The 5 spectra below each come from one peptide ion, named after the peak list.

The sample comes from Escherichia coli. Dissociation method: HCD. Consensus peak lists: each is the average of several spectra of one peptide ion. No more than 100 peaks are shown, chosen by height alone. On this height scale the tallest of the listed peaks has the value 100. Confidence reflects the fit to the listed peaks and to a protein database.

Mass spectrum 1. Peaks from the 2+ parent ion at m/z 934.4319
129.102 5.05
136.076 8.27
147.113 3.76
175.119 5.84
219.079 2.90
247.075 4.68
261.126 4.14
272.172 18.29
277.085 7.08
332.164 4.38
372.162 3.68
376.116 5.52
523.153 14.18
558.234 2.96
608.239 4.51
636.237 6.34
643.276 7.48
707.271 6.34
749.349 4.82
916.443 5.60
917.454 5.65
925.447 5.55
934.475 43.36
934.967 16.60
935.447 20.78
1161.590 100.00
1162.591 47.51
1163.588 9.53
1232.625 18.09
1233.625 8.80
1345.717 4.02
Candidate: DMEM[Oxidation]LAPGYTQTLEPR (0.90)
Mods: oxidation on M4
Molecular formula: C79H126N20O28S2
Calculated mass: 1866.8492 Da
Taxon: Escherichia coli
Labelled peaks: 175.12 is y1, 272.17 is y2, 1161.59 is y10, 1232.63 is y11, 1345.72 is y12, 247.08 is b2, 376.12 is b3, 523.15 is b4, 636.24 is b5, 707.27 is b6, 643.28 is b6-64, 219.08 is a2, 608.24 is a5, 261.13 is internal M[Oxidation]L, 277.09 is internal EM[Oxidation], 332.16 is internal M[Oxidation]LA, 136.08 is imm(Y), 1162.59 is y10 iso1, 1163.59 is y10 iso2, 1233.63 is y11 iso1

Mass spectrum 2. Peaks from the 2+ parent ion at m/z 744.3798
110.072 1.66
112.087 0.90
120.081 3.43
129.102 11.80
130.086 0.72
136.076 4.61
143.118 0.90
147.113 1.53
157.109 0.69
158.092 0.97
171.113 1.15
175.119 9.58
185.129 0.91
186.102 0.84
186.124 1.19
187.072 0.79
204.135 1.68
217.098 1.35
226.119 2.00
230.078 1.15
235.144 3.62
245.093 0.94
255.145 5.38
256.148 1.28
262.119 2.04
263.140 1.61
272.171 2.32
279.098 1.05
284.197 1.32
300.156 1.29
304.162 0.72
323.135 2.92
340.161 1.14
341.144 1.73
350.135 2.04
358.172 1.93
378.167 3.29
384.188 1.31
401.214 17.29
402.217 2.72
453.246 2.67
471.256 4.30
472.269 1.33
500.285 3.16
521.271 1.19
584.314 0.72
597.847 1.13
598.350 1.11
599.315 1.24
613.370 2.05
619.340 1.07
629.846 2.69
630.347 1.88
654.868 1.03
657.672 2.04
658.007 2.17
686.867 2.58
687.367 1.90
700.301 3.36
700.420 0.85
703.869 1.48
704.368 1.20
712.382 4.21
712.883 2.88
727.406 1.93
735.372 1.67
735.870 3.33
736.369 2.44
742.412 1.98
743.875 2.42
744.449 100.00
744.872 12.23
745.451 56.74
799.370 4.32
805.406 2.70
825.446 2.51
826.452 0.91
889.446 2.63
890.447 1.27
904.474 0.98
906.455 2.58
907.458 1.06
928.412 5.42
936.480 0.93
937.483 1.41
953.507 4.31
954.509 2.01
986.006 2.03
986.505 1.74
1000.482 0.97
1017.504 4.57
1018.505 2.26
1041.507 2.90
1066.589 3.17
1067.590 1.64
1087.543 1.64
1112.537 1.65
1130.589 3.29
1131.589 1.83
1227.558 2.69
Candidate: DNKLQM[Oxidation]ELVPER (0.99)
Mods: oxidation on M6
Molecular formula: C62H106N18O22S
Calculated mass: 1486.7450 Da
Taxon: Escherichia coli
Labelled peaks: 175.12 is y1, 304.16 is y2, 401.21 is y3, 500.29 is y4, 613.37 is y5, 742.41 is y6, 889.45 is y7, 1017.50 is y8, 1130.59 is y9, 629.85 is y10^2, 686.87 is y11^2, 230.08 is b2, 358.17 is b3, 471.26 is b4, 599.32 is b5, 1087.54 is b9, 157.11 is y1-18, 158.09 is y1-17, 384.19 is y3-17, 825.45 is y7-64, 953.51 is y8-64, 1000.48 is y8-17, 1066.59 is y9-64, 597.85 is y10-64^2, 654.87 is y11-64^2, 340.16 is b3-18, 341.14 is b3-17, 453.25 is b4-18, 712.38 is precursor-64^2, 735.37 is precursor-18^2, 735.87 is precursor-17^2, 112.09 is imm(R-17), 402.22 is y3 iso1, 598.35 is y10-64^2 iso1, 630.35 is y10^2 iso1, 687.37 is y11^2 iso1, 712.88 is precursor-64^2 iso1, 736.37 is precursor-17^2 iso1, 826.45 is y7-64 iso1, 890.45 is y7 iso1, 954.51 is y8-64 iso1, 1018.51 is y8 iso1, 1067.59 is y9-64 iso1, 1131.59 is y9 iso1

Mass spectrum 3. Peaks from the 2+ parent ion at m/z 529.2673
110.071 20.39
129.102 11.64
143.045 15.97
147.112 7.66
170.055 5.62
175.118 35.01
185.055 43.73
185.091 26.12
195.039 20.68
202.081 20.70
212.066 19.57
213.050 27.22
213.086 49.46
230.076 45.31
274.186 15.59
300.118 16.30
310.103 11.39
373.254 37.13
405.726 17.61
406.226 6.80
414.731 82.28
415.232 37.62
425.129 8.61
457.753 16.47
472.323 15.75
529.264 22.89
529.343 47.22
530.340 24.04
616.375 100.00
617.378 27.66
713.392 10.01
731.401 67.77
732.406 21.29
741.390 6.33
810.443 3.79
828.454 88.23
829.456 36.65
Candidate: DNPDSGVVVR (0.99)
Mods: none
Molecular formula: C43H72N14O17
Calculated mass: 1056.5200 Da
Taxon: Escherichia coli
Labelled peaks: 175.12 is y1, 274.19 is y2, 373.25 is y3, 472.32 is y4, 616.38 is y6, 731.40 is y7, 828.45 is y8, 414.73 is y8^2, 230.08 is b2, 713.39 is y7-18, 810.44 is y8-18, 405.73 is y8-18^2, 212.07 is b2-18, 213.05 is b2-17, 310.10 is b3-17, 425.13 is b4-17, 202.08 is a2, 529.26 is precursor^2, 185.09 is internal PD-28, 213.09 is internal PD, 300.12 is internal PDS, 406.23 is y8-18^2 iso1, 415.23 is y8^2 iso1, 617.38 is y6 iso1, 732.41 is y7 iso1, 829.46 is y8 iso1

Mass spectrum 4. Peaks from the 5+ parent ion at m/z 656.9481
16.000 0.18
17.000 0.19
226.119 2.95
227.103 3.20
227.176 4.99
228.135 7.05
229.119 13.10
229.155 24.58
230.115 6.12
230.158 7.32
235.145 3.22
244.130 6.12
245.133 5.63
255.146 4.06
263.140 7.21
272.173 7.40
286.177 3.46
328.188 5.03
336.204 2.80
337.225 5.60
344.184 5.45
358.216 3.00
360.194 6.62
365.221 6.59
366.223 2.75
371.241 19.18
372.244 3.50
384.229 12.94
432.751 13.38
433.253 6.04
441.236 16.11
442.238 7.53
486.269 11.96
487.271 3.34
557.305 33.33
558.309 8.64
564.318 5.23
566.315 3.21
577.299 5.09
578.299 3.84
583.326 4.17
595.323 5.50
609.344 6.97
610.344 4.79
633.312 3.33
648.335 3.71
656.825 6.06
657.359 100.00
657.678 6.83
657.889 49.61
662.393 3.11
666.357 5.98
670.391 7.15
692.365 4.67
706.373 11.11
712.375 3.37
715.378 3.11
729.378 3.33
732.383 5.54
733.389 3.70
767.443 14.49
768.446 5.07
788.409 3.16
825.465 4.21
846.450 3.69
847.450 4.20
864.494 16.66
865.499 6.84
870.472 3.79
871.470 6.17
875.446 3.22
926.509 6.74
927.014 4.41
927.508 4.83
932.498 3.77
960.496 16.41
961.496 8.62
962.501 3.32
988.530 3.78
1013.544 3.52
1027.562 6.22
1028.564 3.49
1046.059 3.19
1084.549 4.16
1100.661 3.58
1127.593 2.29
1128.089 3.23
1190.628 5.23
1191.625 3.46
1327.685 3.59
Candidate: DLVVHPGAGNPDGTVLNALLHYYPPIADVPR (0.99)
Mods: none
Molecular formula: C150H230N40O43
Calculated mass: 3279.7040 Da
Taxon: Escherichia coli
Labelled peaks: 272.17 is y2, 371.24 is y3, 486.27 is y4, 557.31 is y5, 670.39 is y6, 767.44 is y7, 384.23 is y7^2, 864.49 is y8, 432.75 is y8^2, 1027.56 is y9, 1190.63 is y10, 1327.69 is y11, 926.51 is y16^2, 229.12 is b2, 328.19 is b3, 564.32 is b5, 846.45 is b9, 960.50 is b10, 1046.06 is b21^2, 1127.59 is b22^2, 932.50 is b27^3, 255.15 is y2-17, 712.38 is y12-17^2, 226.12 is internal PGA, 227.18 is internal LL, 228.14 is internal LN, 336.20 is internal VVH, 433.25 is internal VVHP, 372.24 is y3 iso1, 487.27 is y4 iso1, 558.31 is y5 iso1, 768.45 is y7 iso1, 865.50 is y8 iso1, 927.01 is y16^2 iso1, 927.51 is y16^2 iso2, 961.50 is b10 iso1, 962.50 is b10 iso2, 1028.56 is y9 iso1, 1128.09 is b22^2 iso1, 1191.63 is y10 iso1

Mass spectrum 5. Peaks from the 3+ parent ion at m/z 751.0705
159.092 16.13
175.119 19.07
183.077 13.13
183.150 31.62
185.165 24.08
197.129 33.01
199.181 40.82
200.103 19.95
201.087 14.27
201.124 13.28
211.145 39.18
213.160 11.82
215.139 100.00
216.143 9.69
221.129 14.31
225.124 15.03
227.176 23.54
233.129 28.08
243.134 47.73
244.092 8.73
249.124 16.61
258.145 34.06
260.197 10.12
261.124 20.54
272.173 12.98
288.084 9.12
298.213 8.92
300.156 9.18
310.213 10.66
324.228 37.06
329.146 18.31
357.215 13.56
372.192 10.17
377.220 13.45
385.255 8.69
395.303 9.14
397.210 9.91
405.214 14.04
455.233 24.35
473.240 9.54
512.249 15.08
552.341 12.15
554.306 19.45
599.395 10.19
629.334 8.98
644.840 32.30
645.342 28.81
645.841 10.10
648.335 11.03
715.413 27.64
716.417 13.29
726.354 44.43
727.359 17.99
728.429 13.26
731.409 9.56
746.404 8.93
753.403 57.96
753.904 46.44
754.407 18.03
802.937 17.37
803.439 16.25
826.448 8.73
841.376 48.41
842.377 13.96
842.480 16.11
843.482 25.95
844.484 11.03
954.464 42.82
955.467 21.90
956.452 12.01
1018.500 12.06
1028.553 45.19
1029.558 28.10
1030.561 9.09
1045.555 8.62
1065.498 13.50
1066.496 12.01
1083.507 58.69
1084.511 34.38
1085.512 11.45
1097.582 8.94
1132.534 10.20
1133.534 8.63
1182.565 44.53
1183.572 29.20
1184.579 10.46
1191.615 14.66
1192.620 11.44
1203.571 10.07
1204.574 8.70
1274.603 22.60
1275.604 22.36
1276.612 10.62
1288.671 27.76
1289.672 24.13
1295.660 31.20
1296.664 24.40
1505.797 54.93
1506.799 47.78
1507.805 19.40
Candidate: ELFTGVVPILVELDGDVNGHK (0.99)
Mods: none
Molecular formula: C102H163N25O32
Calculated mass: 2250.1896 Da
Labelled peaks: 455.23 is y4, 554.31 is y5, 726.35 is y7, 841.38 is y8, 954.46 is y9, 1083.51 is y10, 1182.57 is y11, 1295.66 is y12, 648.34 is y12^2, 1505.80 is y14, 753.40 is y14^2, 802.94 is y15^2, 243.13 is b2, 746.40 is b7, 1065.50 is y10-18, 225.12 is b2-18, 372.19 is b3-18, 473.24 is b4-18, 629.33 is b6-18, 215.14 is a2, 183.15 is internal PI-28, 185.17 is internal LV-28, 197.13 is internal VP, 199.18 is internal IL-28, 211.15 is internal PI, 213.16 is internal LV, 221.13 is internal FT-28, 227.18 is internal IL, 249.12 is internal FT, 258.15 is internal TGV, 288.08 is internal DGD, 310.21 is internal VPI, 324.23 is internal PIL, 329.15 is internal DVN, 357.22 is internal TGVV, 405.21 is internal FTGV, 552.34 is internal PILVE, 216.14 is a2 iso1, 727.36 is y7 iso1, 753.90 is y14^2 iso1, 754.41 is y14^2 iso2, 803.44 is y15^2 iso1, 842.38 is y8 iso1, 955.47 is y9 iso1, 1066.50 is y10-18 iso1, 1084.51 is y10 iso1, 1085.51 is y10 iso2, 1183.57 is y11 iso1, 1184.58 is y11 iso2, 1296.66 is y12 iso1, 1506.80 is y14 iso1, 1507.81 is y14 iso2